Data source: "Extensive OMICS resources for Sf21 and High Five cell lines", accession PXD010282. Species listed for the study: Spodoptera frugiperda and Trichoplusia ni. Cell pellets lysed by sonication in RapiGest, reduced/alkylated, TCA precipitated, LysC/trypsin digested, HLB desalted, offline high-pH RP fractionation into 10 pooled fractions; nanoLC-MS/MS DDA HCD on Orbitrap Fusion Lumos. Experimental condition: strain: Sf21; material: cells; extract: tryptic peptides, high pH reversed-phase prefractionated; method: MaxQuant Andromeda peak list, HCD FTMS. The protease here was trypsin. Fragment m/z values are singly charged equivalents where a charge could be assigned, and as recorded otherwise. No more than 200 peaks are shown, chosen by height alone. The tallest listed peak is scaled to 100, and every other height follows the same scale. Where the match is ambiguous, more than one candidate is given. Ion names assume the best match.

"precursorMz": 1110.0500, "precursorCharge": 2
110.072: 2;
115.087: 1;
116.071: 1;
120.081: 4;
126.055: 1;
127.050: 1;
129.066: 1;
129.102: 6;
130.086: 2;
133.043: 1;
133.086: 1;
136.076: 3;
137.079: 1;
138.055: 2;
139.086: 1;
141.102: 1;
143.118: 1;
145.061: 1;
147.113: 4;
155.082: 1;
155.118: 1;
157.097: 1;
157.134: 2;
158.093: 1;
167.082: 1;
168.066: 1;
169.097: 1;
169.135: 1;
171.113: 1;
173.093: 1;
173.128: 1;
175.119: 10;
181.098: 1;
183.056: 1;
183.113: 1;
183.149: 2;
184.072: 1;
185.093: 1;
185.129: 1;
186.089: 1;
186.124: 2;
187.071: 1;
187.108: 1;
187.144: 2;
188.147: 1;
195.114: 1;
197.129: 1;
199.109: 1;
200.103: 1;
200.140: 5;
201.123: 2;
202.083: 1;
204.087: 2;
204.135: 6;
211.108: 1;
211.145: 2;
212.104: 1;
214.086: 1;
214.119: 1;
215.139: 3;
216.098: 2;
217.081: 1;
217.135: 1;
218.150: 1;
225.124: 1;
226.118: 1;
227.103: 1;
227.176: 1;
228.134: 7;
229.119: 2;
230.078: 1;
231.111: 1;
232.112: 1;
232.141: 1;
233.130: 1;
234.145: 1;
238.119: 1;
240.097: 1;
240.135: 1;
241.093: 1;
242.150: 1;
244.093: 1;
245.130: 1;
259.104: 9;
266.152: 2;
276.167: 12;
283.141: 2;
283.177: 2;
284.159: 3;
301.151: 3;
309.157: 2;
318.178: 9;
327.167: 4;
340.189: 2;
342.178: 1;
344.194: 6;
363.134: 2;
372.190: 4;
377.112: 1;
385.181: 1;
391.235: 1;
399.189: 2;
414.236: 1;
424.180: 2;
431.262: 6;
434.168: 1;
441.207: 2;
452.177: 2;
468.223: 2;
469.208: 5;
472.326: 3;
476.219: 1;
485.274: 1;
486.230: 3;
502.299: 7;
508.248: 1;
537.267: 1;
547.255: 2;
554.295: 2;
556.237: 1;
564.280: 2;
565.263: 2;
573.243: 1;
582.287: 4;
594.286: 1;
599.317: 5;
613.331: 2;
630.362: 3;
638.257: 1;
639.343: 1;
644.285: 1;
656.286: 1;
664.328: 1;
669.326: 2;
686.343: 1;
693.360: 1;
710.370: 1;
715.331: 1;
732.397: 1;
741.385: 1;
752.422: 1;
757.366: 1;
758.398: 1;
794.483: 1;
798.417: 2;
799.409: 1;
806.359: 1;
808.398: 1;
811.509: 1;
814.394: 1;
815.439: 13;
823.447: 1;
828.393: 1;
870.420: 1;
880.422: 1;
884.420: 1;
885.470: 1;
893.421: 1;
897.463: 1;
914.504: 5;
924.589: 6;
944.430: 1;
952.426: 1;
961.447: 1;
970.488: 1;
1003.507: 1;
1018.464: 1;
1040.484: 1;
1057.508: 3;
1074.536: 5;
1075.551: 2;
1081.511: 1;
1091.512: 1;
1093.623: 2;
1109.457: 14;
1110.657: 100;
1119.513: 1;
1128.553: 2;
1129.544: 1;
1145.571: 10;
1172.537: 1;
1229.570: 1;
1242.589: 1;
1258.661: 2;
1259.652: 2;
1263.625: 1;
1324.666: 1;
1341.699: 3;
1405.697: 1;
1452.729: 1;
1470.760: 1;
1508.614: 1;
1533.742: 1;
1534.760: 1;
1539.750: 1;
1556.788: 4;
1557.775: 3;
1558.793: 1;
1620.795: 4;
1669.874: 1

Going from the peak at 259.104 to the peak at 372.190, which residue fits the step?
The observed gap, 113.086, agrees with the residue mass of leucine or isoleucine (L/I), 113.084.

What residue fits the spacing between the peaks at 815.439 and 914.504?
The distance between the peaks is 99.065, which fits the residue mass of valine (V), 99.068.

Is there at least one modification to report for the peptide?
Yes. Modification entry: oxidation on M9 and carbamidomethylation on C12.

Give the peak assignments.
y1 +K	147.11
y2 +G	204.14
y3 +N	318.18
y4 +L	431.26
y5 +A	502.30
y6 +Q	630.36
y8 +GQ	815.44
y9 +V	914.50
y12 +IAC(cam)	1258.66
y13 +M(ox)	1405.70
y14 +Q	1533.74
y15 +S	1620.80
b2 +GS	145.06
b3 +N	259.10
b4 +I	372.19
b5 +N	486.23
b6 +I	599.32
b7 +S	686.34
b9 +QM(ox)	961.45
b10 +I	1074.54
b11 +A	1145.57
y1-H2O	129.10
y1-NH3	130.09
y2-H2O	186.12
y2-NH3	187.11
y3-NH3	301.15
y4-NH3	414.24
y5-NH3	485.27
y6-NH3	613.33
y7-NH3	741.39
y8-NH3	798.42
y13-CH4SO	1341.70
y15-CH4SO	1556.79
y16-CH4SO	1669.87
b2-H2O	127.05
b3-H2O	241.09
b5-H2O	468.22
b5-NH3	469.21
b6-NH3	582.29
b7-NH3	669.33
b10-NH3	1057.51
a3	231.11
a4	344.19
int VG	157.10
int IA-CO	157.13
int GQ-CO	158.09
int IS-CO	173.13
int IS-H2O	183.11
int SN-H2O	184.07
int IA	185.13
int GQ	186.09
int QA	200.10
int NI-CO	200.14
int IS	201.12
int SN	202.08
int SQ	216.10
int NI	228.13
int NIN	342.18
int SQM(ox)	363.13
int GQQA	385.18
int ISQM(ox)	476.22
immonium C(cam)	133.04

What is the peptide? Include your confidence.
GSNINISQM(ox)IAC(cam)VGQQALNGK (99%)